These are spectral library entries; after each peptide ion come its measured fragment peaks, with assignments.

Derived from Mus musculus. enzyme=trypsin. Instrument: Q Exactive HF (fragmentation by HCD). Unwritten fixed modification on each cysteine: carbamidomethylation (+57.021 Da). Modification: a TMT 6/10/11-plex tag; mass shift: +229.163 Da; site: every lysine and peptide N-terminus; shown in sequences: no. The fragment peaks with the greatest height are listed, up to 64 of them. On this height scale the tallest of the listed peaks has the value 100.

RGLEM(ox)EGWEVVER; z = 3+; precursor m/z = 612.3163
132.081	13	?
154.061	6	?
158.092	15	y1-NH3
159.092	94	immonium W
170.060	9	?
171.149	5	internal VV-CO
175.119	100	y1
187.087	6	?
199.144	5	internal VV
201.124	12	internal EV-CO
208.153	8	?
213.087	6	?
216.113	12	internal GW-CO
226.119	5	?
229.118	18	internal EV
230.170	12	tag ion
244.108	19	internal GW
248.181	9	?
264.695	9	?
269.125	17	?
287.135	15	y2-NH3
300.213	8	?
301.423	8	?
304.162	12	y2
316.129	7	internal WE
329.216	30	?
343.213	17	b4++
344.250	5	?
369.245	5	?
373.150	9	internal EGW
384.733	7	?
386.203	11	y3-NH3
403.230	29	y3
422.247	6	?
426.266	16	b2-NH3
435.257	13	?
449.253	9	?
472.220	5	internal GWEV
477.764	10	?
502.298	47	y4
511.356	13	?
539.351	24	b3-NH3
556.308	5	?
556.806	12	?
570.804	7	?
590.983	5	p-CH4SO+++
621.327	9	?
631.341	52	y5
635.325	20	?
640.398	6	?
668.393	26	b4-NH3
685.420	9	b4
751.430	10	?
768.457	5	b5-CH4SO
817.421	15	y6
874.442	31	y7
897.499	6	b6-CH4SO
937.497	9	?
954.522	13	b7-CH4SO
985.476	6	y8-H2O
1003.485	10	y8
1086.523	10	y9-CH4SO
1112.610	6	?
1269.642	8	b9-CH4SO
Assignment confidence: 99%

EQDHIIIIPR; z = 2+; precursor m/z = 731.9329
136.076	44	?
140.082	12	?
158.092	10	y1-NH3
169.134	10	?
173.150	10	?
175.119	43	y1
176.160	9	?
186.153	9	?
188.160	14	?
199.181	8	internal II-CO
212.139	10	?
213.822	24	?
213.828	19	?
223.155	13	internal HI-CO
227.175	13	internal II
230.170	100	tag ion
230.176	8	?
248.181	41	?
251.150	20	internal HI
253.093	10	internal DH
255.145	55	y2-NH3
272.172	66	y2
301.429	15	?
331.218	21	a1
339.234	5	?
346.224	5	?
350.195	5	?
356.185	20	?
359.212	34	b1
364.234	17	internal HII
367.229	26	?
370.182	64	?
376.275	28	?
381.151	10	internal QDH
385.256	15	y3
426.725	26	b5++
450.266	8	?
477.318	15	internal HIII
479.262	7	internal DHII
483.266	14	b6++
487.271	22	b2
491.302	23	?
498.340	16	y4
530.314	10	?
590.373	7	?
590.402	10	?
602.299	91	b3
611.424	23	y5
695.315	5	?
698.324	9	?
711.362	11	a4
724.508	14	y6
739.357	93	b4
824.448	10	a5
852.443	30	b5
861.567	96	y7
965.525	21	b6
976.592	9	y8
1078.608	12	b7
1104.650	14	y9
1304.733	20	?
1305.733	21	?
1307.737	14	?
1308.740	17	?
Assignment confidence: 99%

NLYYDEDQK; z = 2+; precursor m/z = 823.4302
136.076	3	immonium Y
146.064	2	?
158.136	1	?
173.150	4	?
175.157	2	?
176.160	3	?
186.153	4	?
188.160	4	?
188.166	2	?
230.171	51	tag ion
230.177	5	?
247.197	2	?
248.181	6	?
273.213	1	?
277.155	1	internal LY
299.139	1	?
301.424	3	?
316.218	7	a1
333.189	1	?
344.213	30	b1
345.197	2	?
376.275	8	y1
429.302	13	a2
457.297	18	b2
486.324	1	y2-H2O
487.308	5	y2-NH3
496.255	2	?
504.335	17	y2
575.340	1	?
592.366	4	a3
619.363	4	y3
620.361	12	b3
730.393	1	y4-H2O
741.422	1	?
742.425	7	?
743.428	100	?
748.404	5	y4
755.430	2	a4
783.424	3	b4
863.432	4	y5
881.425	1	b5-NH3
898.453	7	b5
1026.497	3	y6
1142.521	5	b7
1189.558	2	y7
1302.639	1	y8
1416.685	1	?
1488.722	2	?
1491.731	2	?
Assignment confidence: 99%

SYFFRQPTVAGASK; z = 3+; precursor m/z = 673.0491
120.081	35	immonium F
134.993	4	?
136.076	29	immonium Y
143.082	4	?
157.109	5	?
171.077	10	?
171.113	4	?
173.150	11	?
175.119	15	?
181.097	4	?
186.153	5	?
188.160	5	?
199.108	5	?
208.108	4	?
230.171	100	tag ion
230.177	8	?
248.181	89	?
248.188	11	?
280.166	4	?
287.150	11	?
287.192	10	?
289.208	5	a1
301.420	9	?
301.430	19	?
317.203	9	b1
376.276	46	y1
396.256	4	?
406.266	3	?
424.250	19	?
425.025	4	?
434.260	18	?
463.309	15	y2
465.756	5	b5++
480.266	14	b2
489.361	4	?
496.326	3	?
523.320	4	?
523.344	10	?
534.343	3	y3
591.368	30	y4
599.339	9	a3
604.330	3	?
624.390	3	?
627.335	36	b3
662.404	25	y5
725.139	6	?
746.409	4	a4
752.494	5	?
761.472	5	y6
774.404	7	b4
791.432	5	?
829.469	4	?
830.473	8	?
885.481	4	?
913.476	15	b5-NH3
930.503	3	b5
931.507	4	b5 13C
959.572	10	y8
1013.538	4	?
1041.534	5	b6-NH3
1573.485	3	?
1659.874	3	?
1700.879	3	?
1708.891	4	?
Assignment confidence: 99%

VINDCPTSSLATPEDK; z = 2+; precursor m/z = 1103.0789
133.043	2	immonium C(cam)
155.126	2	?
171.113	2	internal PT-CO
173.150	8	?
176.160	2	?
186.153	7	?
199.108	4	internal PT
214.226	4	?
214.232	4	?
222.157	2	?
229.167	3	?
230.163	1	?
230.170	100	tag ion
248.181	4	?
268.129	3	?
301.244	33	a1
301.429	3	?
313.243	2	?
328.254	2	?
329.238	52	b1
337.151	2	?
342.129	3	internal PED
343.161	2	internal IND
355.161	3	?
359.138	2	internal CPT
376.276	51	y1
390.108	3	internal NDC
414.327	5	a2
442.323	19	b2
459.350	2	?
491.302	13	y2
528.371	2	a3
556.365	9	b3
563.279	5	?
599.408	3	?
620.344	2	y3
671.392	47	b4
699.386	2	y4-H2O
716.394	2	?
717.398	49	y4
740.414	3	?
774.418	3	?
800.434	2	y5-H2O
803.428	12	a5
818.446	12	y5
831.423	14	b5
871.470	2	y6-H2O
889.483	8	y6
1002.568	4	y7
1029.522	2	b7
1089.597	2	y8
1098.542	2	b8-H2O
1116.552	2	b8
1175.593	2	a9
1185.576	5	b9-H2O
1203.587	4	b9
1288.673	2	a10
1298.657	2	b10-H2O
1316.673	3	b10
1374.727	3	y11
1387.710	3	b11
1534.758	1	y12
2051.024	1	?
Assignment confidence: 99%

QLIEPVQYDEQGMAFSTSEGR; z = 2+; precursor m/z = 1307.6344
158.092	7	y1-NH3
169.134	3	?
172.108	2	?
173.150	9	?
175.119	9	y1
175.157	3	?
176.160	10	?
186.088	2	internal QG
188.160	3	?
199.181	2	?
214.156	2	?
228.134	2	internal VQ
230.170	64	tag ion
230.177	6	?
232.140	22	y2
247.197	14	?
248.181	2	?
258.108	2	internal EQ
301.422	14	?
301.432	7	?
325.187	14	internal PVQ
330.233	32	a1
352.161	3	?
357.225	3	?
358.228	100	b1
379.178	2	?
436.218	2	?
443.318	24	a2
448.215	3	y4
470.329	2	?
471.294	2	?
471.313	99	b2
513.278	2	?
518.189	2	?
536.198	2	internal QYDE
549.263	2	y5
556.403	10	a3
557.271	2	?
584.398	40	b3
603.278	3	internal PVQYD
636.295	4	y6
648.189	2	?
685.443	9	a4
713.440	38	b4
724.681	6	?
724.716	2	?
783.362	6	y7
788.996	2	?
810.492	3	b5
854.400	6	y8
909.565	4	b6
1037.617	4	b7
1042.460	6	y10
1170.518	3	y11
1281.549	7	y12-H2O
1299.561	21	y12
1397.564	3	y13-NH3
1577.650	4	y14
1901.835	14	y17
1964.394	2	?
2030.872	3	y18
2257.058	3	y20
2459.137	3	?
2581.448	2	?
Assignment confidence: 99%